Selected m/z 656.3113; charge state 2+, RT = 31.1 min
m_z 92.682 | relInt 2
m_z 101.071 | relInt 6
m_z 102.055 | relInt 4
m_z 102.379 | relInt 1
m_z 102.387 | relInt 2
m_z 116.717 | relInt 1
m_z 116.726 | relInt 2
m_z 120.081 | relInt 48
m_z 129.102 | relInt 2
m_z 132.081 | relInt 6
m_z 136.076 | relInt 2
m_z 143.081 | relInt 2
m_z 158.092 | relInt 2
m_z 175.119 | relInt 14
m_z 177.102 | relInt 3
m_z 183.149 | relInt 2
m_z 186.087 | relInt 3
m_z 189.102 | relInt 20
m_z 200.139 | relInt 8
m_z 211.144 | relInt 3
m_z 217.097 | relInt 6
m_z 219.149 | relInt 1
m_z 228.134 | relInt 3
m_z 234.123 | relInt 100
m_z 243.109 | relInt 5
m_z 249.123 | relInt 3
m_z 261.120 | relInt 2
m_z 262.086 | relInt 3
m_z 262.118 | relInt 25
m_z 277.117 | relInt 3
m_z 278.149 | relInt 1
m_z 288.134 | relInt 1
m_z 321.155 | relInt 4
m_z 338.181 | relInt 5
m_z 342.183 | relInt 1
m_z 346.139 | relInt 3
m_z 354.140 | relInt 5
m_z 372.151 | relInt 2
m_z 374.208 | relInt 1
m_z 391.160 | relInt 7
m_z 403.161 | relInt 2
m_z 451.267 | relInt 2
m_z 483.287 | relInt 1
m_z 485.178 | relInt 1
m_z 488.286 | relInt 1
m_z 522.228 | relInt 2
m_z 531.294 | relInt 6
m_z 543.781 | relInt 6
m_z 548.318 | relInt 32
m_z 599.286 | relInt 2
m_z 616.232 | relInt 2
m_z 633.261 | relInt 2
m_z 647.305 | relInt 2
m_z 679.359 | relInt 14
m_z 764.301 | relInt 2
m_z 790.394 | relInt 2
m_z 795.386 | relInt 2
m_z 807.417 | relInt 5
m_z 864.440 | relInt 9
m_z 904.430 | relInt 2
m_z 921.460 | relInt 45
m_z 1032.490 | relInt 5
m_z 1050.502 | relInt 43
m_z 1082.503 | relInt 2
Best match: [Carbamidomethyl]-GFEGGQMPLYR
Posterior probability: 0.75
Close rivals: -
Precursor neutral mass: 1310.608 Da
Peaks accounted for: a2 234.123, immonium F 120.081, y8 921.460, y9 1050.502, y4 548.318, b2 262.118, y1 175.119, y5 679.359, y7 864.440, b3 391.160, y4-NH3 531.294, immonium Q 101.071, int GGQ 243.109, y6 807.417, y9-H2O 1032.490, y2 338.181, immonium E 102.055, y2-NH3 321.155, int PL 211.144, int FE 277.117, int GQ 186.087, int FE-CO 249.123, int PL-CO 183.149, y8-NH3 904.430, int EGGQ 372.151, y3 451.267, b6 633.261, b6-NH3 616.232, b7 764.301, y1-NH3 158.092, immonium Y 136.076, y10 2+ 599.286, prec-H2O 2+ 647.305, y6-NH3 790.394, int MPL 342.183, int PLY 374.208

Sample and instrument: Conditions of this sample: method: data-dependent acquisition. Protein cleavage by trypsin. Method used for fragmentation: HCD.